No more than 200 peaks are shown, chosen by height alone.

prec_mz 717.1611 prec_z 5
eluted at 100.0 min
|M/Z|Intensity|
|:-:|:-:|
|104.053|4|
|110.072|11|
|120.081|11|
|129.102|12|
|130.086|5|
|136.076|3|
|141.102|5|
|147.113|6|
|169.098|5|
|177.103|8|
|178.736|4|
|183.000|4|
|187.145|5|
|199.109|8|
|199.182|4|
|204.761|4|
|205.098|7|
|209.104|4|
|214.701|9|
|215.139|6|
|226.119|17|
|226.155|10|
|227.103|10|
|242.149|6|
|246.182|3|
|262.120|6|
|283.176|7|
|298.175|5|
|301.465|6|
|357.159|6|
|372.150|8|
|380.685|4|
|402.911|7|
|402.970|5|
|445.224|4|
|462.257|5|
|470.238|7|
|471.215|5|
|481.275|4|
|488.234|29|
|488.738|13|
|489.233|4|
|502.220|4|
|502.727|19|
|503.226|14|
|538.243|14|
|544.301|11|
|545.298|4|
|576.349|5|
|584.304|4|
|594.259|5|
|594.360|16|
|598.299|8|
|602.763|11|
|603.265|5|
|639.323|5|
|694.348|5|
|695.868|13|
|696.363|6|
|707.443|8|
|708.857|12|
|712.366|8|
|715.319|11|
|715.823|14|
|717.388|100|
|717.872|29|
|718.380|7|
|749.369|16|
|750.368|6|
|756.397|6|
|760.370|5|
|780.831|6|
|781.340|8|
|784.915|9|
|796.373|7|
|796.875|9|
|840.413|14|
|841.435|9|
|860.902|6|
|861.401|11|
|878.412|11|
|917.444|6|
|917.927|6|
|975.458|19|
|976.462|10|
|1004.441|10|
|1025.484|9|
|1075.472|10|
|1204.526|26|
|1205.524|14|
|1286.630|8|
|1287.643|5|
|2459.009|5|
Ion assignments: 104.053 immonium M | 110.072 immonium H | 129.102 y1-H2O | 130.086 y1-NH3 | 141.102 internal PA-CO | 147.113 y1 | 169.098 internal PA | 187.145 internal TL-CO | 199.109 internal PT | 209.104 b2 | 215.139 internal TL | 226.119 internal PAG | 226.155 internal PK | 227.103 internal EP | 242.149 internal LQ | 246.182 y2 | 283.176 internal GPK | 357.159 internal PAGM | 380.685 b7^2 | 445.224 b4 | 462.257 y4 | 488.234 y9^2 | 488.738 y9^2+i | 502.727 b9^2 | 503.226 b9^2+i | 538.243 b10^2 | 544.301 b5 | 598.299 internal PAGMLQ | 602.763 b11^2 | 603.265 b11^2+i | 715.319 b14^2 | 715.823 b14^2+i | 749.369 y7 | 750.368 y7+i | 756.397 y14^2 | 760.370 b7 | 780.831 b15^2 | 781.340 b15^2+i | 784.915 y15^2 | 878.412 y8 | 975.458 y9 | 976.462 y9+i | 1004.441 b9 | 1075.472 b10 | 1204.526 b11 | 1205.524 b11+i | 1286.630 y12 | 1287.643 y12+i
Interpretation: AHVHVSEEDAEPAGMLQVLGPKPTLPEGTEDTVK
Estimated confidence: 99%
Theoretical neutral mass: 3580.7719 Da
Error: -0.8 ppm
Explained intensity: 52%
Bond coverage: 18 of 33
Measured neutral mass: 3580.769 Da
Stretches of unproven order: A1-H2, V3-H4, S6-E7, E8-D9, P12-G14, L16-L19, P21-K22, P23-L25, G28-E30, D31-T32

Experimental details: Taxonomy: Sus scrofa domesticus. Protein digestion was performed with trypsin. Instrument used: Q Exactive HF. Fragmentation used: HCD.